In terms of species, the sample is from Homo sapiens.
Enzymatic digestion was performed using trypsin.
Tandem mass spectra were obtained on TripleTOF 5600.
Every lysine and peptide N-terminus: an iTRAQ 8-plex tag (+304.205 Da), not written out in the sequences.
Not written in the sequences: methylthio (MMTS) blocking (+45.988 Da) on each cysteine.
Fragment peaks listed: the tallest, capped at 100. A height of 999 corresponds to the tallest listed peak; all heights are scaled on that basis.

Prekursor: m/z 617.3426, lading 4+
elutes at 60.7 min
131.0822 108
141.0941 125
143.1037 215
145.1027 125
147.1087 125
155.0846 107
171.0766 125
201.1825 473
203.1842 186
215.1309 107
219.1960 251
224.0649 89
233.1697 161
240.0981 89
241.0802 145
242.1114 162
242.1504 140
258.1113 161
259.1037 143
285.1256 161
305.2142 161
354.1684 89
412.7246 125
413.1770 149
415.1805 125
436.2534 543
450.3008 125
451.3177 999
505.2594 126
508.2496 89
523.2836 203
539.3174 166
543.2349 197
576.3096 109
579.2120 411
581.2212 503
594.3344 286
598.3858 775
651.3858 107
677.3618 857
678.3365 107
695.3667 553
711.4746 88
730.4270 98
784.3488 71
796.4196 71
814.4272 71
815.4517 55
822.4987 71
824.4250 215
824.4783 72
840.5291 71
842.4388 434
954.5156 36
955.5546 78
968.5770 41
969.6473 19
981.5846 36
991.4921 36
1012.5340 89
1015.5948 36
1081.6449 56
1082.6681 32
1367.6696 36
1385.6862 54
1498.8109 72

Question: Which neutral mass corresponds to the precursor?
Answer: Neutral mass = 4 × (m/z − 1.00728) = 2465.341 Da.

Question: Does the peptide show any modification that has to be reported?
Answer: No.

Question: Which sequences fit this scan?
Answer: MSATFIGNSTAIQELFK
How sure: 98%

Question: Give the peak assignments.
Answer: [(451.3177, "y1"), (598.3858, "y2"), (711.4746, "y3"), (840.5291, "y4"), (968.5770, "y5"), (1081.6449, "y6"), (436.2534, "b1"), (523.2836, "b2"), (695.3667, "b4"), (842.4388, "b5"), (1012.5340, "b7"), (1385.6862, "b11"), (1498.8109, "b12"), (822.4987, "y4-H2O"), (576.3096, "b3-H2O"), (677.3618, "b4-H2O"), (824.4250, "b5-H2O"), (1367.6696, "b11-H2O"), (242.1504, "int. IQ"), (259.1037, "int. GNS"), (305.2142, "cleaved tag")]

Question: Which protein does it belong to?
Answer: Tubulin beta-4B chain (TUBB4B, P68371), residues 363 to 379 (other genes whose proteins hold it: 2).

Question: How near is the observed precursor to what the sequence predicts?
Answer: Theory gives m/z 617.3435; the error is then -1.5 ppm.

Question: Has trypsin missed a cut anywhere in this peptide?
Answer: No.